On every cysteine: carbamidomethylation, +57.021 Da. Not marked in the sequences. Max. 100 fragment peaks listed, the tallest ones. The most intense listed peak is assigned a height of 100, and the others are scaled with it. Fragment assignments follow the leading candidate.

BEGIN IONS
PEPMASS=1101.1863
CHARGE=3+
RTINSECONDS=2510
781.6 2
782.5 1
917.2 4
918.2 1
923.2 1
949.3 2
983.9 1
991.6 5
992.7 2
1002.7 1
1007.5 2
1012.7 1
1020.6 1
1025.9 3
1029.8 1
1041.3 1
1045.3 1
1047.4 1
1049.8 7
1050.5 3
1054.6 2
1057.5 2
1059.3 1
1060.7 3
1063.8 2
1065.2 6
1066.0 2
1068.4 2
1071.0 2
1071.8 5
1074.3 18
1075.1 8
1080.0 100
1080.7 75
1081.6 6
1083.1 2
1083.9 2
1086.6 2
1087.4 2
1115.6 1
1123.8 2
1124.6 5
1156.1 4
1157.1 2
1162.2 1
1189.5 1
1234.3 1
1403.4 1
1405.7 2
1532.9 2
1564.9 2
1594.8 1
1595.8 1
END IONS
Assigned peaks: {"991.6": "y8", "1060.7": "b9", "1156.1": "b19^2+", "992.7": "y8 M+1"}
ID: VGTRCCTKPESERM[Oxidation]PCTEDYLSLILNR
Estimated confidence: 0.90
Chemical formula: C135H225N41O47S4
Precursor mass error: +0.3 ppm
Cleavages seen: 2 of 26
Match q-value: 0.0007
From protein: Albumin (ALB, P02769)
Protein positions: 456-482
Protein's organism: Bos taurus
Observed mass: 3300.537 Da
Residues the ladder does not order: V1-P9, E10-D19, Y20-R27

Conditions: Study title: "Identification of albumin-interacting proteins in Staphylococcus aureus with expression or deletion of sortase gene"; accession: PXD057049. Sample species: Staphylococcus aureus. Recorded for this sample: genotype: srtA deletion; treatment: albumin bait; extract: albumin pull-down. Protease for the digest: trypsin. The measurements used LTQ Orbitrap Elite as the mass spectrometer and CID for fragmentation. Low-resolution MS/MS; allow 0.5 m/z on fragment masses.